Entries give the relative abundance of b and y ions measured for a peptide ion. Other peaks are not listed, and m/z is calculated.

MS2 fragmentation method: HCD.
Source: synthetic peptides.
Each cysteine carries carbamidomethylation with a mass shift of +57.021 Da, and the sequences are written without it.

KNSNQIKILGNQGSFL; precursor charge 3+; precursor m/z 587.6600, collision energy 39
> 132.102 [100] "y1"
> 279.170 [65] "y2"
> 286.643 [5] "b5^2+"
> 330.177 [9] "b3"
> 463.775 [21] "b8^2+"
> 548.827 [15] "b10^2+"
> 572.279 [23] "b5"
> 605.849 [12] "b11^2+"
> 685.363 [61] "b6"
> 813.458 [16] "b7"
> 926.542 [10] "b8"

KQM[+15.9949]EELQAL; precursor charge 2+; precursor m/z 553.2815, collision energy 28
> 132.102 [52] "y1"
> 203.139 [82] "y2"
> 257.161 [2] "b2"
> 331.198 [7] "y3"
> 331.644 [20] "b5^2+"
> 388.186 [32] "b6^2+"
> 404.196 [7] "b3"
> 444.282 [2] "y4"
> 452.216 [27] "b7^2+"
> 487.734 [24] "b8^2+"
> 533.239 [9] "b4"
> 662.281 [87] "b5"
> 775.365 [87] "b6"
> 903.424 [100] "b7"
> 974.461 [39] "b8"

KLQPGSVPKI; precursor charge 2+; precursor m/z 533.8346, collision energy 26
> 132.102 [7] "y1"
> 242.186 [8] "b2"
> 260.197 [9] "y2"
> 357.250 [60] "y3"
> 370.245 [30] "b3"
> 404.240 [9] "b8^2+"
> 467.298 [5] "b4"
> 468.287 [14] "b9^2+"
> 524.319 [4] "b5"
> 600.372 [3] "y6"
> 611.351 [4] "b6"
> 697.424 [50] "y7"
> 710.420 [100] "b7"
> 807.472 [8] "b8"
> 825.483 [8] "y8"
> 935.567 [5] "b9"
> 938.567 [17] "y9"

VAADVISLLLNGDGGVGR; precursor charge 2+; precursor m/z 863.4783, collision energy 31
> 171.113 [20] "b2"
> 175.119 [10] "y1"
> 232.140 [17] "y2"
> 242.150 [6] "b3"
> 357.177 [100] "b4"
> 445.252 [45] "y5"
> 456.245 [36] "b5"
> 560.279 [11] "y6"
> 569.329 [10] "b6"
> 617.300 [24] "y7"
> 656.361 [7] "b7"
> 731.343 [53] "y8"
> 769.445 [8] "b8"
> 844.427 [58] "y9"
> 882.529 [11] "b9"
> 957.511 [56] "y10"
> 1070.595 [22] "y11"
> 1157.627 [63] "y12"
> 1270.711 [60] "y13"
> 1369.780 [10] "y14"
> 1484.807 [5] "y15"

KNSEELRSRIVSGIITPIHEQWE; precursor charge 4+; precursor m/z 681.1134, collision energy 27
> 148.060 [71] "y1"
> 334.140 [36] "y2"
> 462.198 [5] "y3"
> 469.722 [22] "y7^2+"
> 520.246 [13] "y8^2+"
> 523.962 [24] "b14^3+"
> 561.656 [44] "b15^3+"
> 588.262 [10] "b5"
> 595.339 [64] "b16^3+"
> 627.690 [5] "b17^3+"
> 711.071 [20] "b19^3+"
> 712.064 [29] "y18^3+"
> 728.300 [10] "y5"
> 728.897 [10] "b13^2+"
> 754.085 [58] "b20^3+"
> 755.078 [7] "y19^3+"
> 785.439 [82] "b14^2+"
> 796.771 [100] "b21^3+"
> 827.103 [12] "y21^3+"
> 841.981 [62] "b15^2+"
> 858.798 [27] "b22^3+"
> 865.117 [41] "y22^3+"
> 892.505 [26] "b16^2+"
> 938.437 [49] "y7"
> 997.573 [28] "b18^2+"
> 1039.484 [16] "y8"

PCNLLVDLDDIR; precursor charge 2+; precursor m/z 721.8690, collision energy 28
> 175.119 [23] "y1"
> 258.091 [59] "b2"
> 288.203 [80] "y2"
> 372.134 [52] "b3"
> 403.230 [11] "y3"
> 485.218 [62] "b4"
> 518.257 [10] "y4"
> 598.302 [38] "b5"
> 631.341 [31] "y5"
> 697.370 [14] "b6"
> 746.368 [70] "y6"
> 845.436 [100] "y7"
> 958.520 [75] "y8"
> 1071.604 [28] "y9"
> 1155.535 [14] "b10"
> 1185.647 [47] "y10"
> 1345.678 [15] "y11"

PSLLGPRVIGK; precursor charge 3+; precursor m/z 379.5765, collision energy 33
> 147.113 [31] "y1"
> 159.113 [2] "y3^2+"
> 185.092 [31] "b2"
> 204.134 [42] "y2"
> 298.176 [15] "b3"
> 317.218 [8] "y3"
> 335.224 [8] "y6^2+"
> 361.221 [13] "b7^2+"
> 363.735 [30] "y7^2+"
> 410.756 [9] "b8^2+"
> 411.260 [9] "b4"
> 416.287 [2] "y4"
> 420.277 [63] "y8^2+"
> 467.298 [2] "b9^2+"
> 476.819 [31] "y9^2+"
> 495.808 [1] "b10^2+"
> 520.335 [72] "y10^2+"
> 669.441 [25] "y6"
> 726.462 [100] "y7"
> 820.504 [4] "b8"
> 839.546 [65] "y8"

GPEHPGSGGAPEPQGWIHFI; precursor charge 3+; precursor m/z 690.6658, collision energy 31
> 132.102 [1] "y1"
> 155.081 [3] "b2"
> 279.170 [17] "y2"
> 284.124 [3] "b3"
> 388.670 [2] "b9^2+"
> 416.229 [41] "y3"
> 421.183 [19] "b4"
> 424.188 [8] "b10^2+"
> 450.740 [1] "y7^2+"
> 472.715 [14] "b11^2+"
> 499.266 [70] "y8^2+"
> 518.236 [5] "b5"
> 529.313 [10] "y4"
> 537.236 [6] "b12^2+"
> 575.257 [3] "b6"
> 585.762 [1] "b13^2+"
> 612.314 [6] "y10^2+"
> 649.792 [1] "b14^2+"
> 662.289 [4] "b7"
> 678.302 [1] "b15^2+"
> 715.393 [4] "y5"
> 772.414 [25] "y6"
> 776.332 [16] "b9"
> 847.369 [100] "b10"
> 896.414 [1] "b18^2+"
> 900.473 [6] "y7"
> 944.422 [2] "b11"
> 997.525 [50] "y8"
> 1073.465 [41] "b12"
> 1126.568 [3] "y9"
> 1223.621 [4] "y10"
> 1355.597 [1] "b15"

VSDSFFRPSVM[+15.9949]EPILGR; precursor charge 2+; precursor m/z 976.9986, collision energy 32
> 175.119 [30] "y1"
> 232.140 [14] "y2"
> 345.224 [7] "y3"
> 555.361 [100] "y5"
> 684.404 [10] "y6"
> 826.435 [87] "y14^2+"
> 831.439 [8] "y7"
> 839.405 [39] "b7"
> 930.508 [12] "y8"
> 1114.593 [36] "y10"
> 1398.636 [18] "b12"
> 1778.878 [9] "b16"

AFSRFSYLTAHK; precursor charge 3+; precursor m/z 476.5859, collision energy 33
> 147.113 [11] "y1"
> 219.113 [10] "b2"
> 228.632 [4] "y4^2+"
> 284.172 [40] "y2"
> 285.174 [8] "y5^2+"
> 306.145 [1] "b3"
> 348.677 [1] "b6^2+"
> 355.209 [17] "y3"
> 366.706 [1] "y6^2+"
> 456.257 [53] "y4"
> 462.246 [6] "b4"
> 537.274 [1] "b9^2+"
> 561.806 [3] "y9^2+"
> 569.341 [29] "y5"
> 605.322 [100] "y10^2+"
> 609.314 [3] "b5"
> 678.857 [44] "y11^2+"
> 696.346 [27] "b6"
> 732.404 [8] "y6"
> 819.436 [3] "y7"
> 859.410 [35] "b7"
> 966.504 [3] "y8"
> 972.494 [3] "b8"
> 1073.542 [11] "b9"
> 1144.579 [1] "b10"

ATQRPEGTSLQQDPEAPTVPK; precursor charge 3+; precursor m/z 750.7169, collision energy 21
> 147.113 [4] "y1"
> 173.092 [16] "b2"
> 244.166 [74] "y2"
> 343.234 [2] "y3"
> 419.737 [69] "y8^2+"
> 464.728 [4] "b9^2+"
> 477.251 [7] "y9^2+"
> 521.270 [8] "b10^2+"
> 585.299 [46] "b11^2+"
> 605.309 [14] "y11^2+"
> 612.372 [9] "y6"
> 649.328 [38] "b12^2+"
> 661.851 [2] "y12^2+"
> 706.842 [86] "b13^2+"
> 741.414 [7] "y7"
> 755.368 [2] "b14^2+"
> 784.402 [8] "y15^2+"
> 819.890 [6] "b15^2+"
> 838.467 [100] "y8"
> 841.416 [7] "b8"
> 855.408 [20] "b16^2+"
> 928.448 [11] "b9"
> 953.494 [40] "y9"
> 1003.993 [14] "b19^2+"
> 1039.529 [9] "y19^2+"
> 1041.532 [28] "b10"
> 1081.552 [24] "y10"
> 1169.591 [16] "b11"
> 1209.611 [5] "y11"
> 1297.650 [4] "b12"
> 1412.676 [18] "b13"